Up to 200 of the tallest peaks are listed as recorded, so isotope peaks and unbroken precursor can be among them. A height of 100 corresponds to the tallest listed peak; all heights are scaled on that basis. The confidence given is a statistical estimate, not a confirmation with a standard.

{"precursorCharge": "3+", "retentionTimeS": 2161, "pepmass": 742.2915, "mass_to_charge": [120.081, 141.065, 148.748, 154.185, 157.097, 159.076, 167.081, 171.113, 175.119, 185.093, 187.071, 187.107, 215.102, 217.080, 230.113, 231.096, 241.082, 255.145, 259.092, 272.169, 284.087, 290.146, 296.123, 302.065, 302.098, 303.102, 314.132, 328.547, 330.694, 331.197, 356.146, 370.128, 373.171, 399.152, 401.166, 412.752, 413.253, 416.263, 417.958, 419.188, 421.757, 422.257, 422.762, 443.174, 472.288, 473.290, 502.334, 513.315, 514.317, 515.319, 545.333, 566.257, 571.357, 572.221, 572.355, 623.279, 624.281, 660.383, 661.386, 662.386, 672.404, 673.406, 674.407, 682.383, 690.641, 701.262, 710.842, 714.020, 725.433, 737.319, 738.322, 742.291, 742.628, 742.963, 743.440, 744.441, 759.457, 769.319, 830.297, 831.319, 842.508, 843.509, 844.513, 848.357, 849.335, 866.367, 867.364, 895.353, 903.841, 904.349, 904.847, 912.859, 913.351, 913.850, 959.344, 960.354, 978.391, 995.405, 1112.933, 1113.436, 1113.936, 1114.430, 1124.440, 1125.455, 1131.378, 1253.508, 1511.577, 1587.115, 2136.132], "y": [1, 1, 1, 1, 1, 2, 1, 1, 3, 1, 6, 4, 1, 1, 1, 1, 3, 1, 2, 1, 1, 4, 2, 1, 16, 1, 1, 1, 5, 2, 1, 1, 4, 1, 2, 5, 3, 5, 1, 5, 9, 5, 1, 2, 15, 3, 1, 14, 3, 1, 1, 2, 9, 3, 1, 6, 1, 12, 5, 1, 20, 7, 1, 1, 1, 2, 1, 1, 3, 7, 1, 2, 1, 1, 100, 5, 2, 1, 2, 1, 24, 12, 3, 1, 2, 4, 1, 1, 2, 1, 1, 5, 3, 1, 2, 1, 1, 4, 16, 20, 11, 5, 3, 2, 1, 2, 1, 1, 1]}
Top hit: GEDVPSEEEEEEENGFEDR (confidence 99%)
PTMs: none | Monoisotopic mass: 2223.8564 Da | Error: -1.7 ppm | Matched intensity: 32% | From protein: RNA-binding protein NOB1 (NOB1, Q9ULX3) | Location: 179-197 | Protein's organism: Homo sapiens | Measured neutral mass: 2223.853 Da
Fragment matches:
1113.44: prec 2+ iso1
1112.93: prec 2+
302.10: b3
1113.94: prec 2+ iso2
737.32: y6
623.28: y5
187.07: b2
912.86: y15 2+
1114.43: prec 2+ iso3
419.19: y3
866.37: y7
373.17: a4
290.15: y2
995.41: y8
175.12: y1
1124.44: y9
572.22: int(PSEEE)
159.08: a2
903.84: y15-H2O 2+
401.17: b4
443.17: int(PSEE)
742.29: prec 3+
849.34: y7-NH3
296.12: int(PSE-H2O)
701.26: int(PSEEEE)
566.26: y4
904.35: y15-H2O 2+ iso1
738.32: y6 iso1
742.63: prec 3+ iso1
904.85: y15-H2O 2+ iso2
742.96: prec 3+ iso2
867.36: y7 iso1
624.28: y5 iso1
314.13: int(PSE)
1511.58: y12
120.08: immonium F
284.09: b3-H2O
848.36: y7-H2O
303.10: b3 iso1

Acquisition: Species sampled: Homo sapiens. The protease here was trypsin. Acquired with HCD fragmentation.